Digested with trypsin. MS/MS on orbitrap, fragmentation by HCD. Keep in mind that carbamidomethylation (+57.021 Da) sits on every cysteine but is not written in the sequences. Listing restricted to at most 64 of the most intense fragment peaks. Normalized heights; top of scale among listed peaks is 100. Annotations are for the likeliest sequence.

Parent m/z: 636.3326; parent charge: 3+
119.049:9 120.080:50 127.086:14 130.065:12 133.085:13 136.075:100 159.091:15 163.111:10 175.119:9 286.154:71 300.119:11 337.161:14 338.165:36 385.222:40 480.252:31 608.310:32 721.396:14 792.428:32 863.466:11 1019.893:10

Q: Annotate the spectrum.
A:
ion	m/z
y1	175.119
y4	480.252
y5	608.310
y6	721.396
y7	792.428
y8	863.466
b2	286.154
b3	385.222
int PSD	300.119
imm. F	120.080
imm. W	159.091

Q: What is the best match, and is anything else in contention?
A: {"VWVVPSDFNAALQGFTR": "secure"}

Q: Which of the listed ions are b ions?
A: b2 and b3.

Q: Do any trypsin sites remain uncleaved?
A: No.

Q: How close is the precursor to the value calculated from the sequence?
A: The theoretical value, m/z 636.3319, yields a relative error of +1.2 ppm.

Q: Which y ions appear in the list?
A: y1, y4, y5, y6, y7 and y8.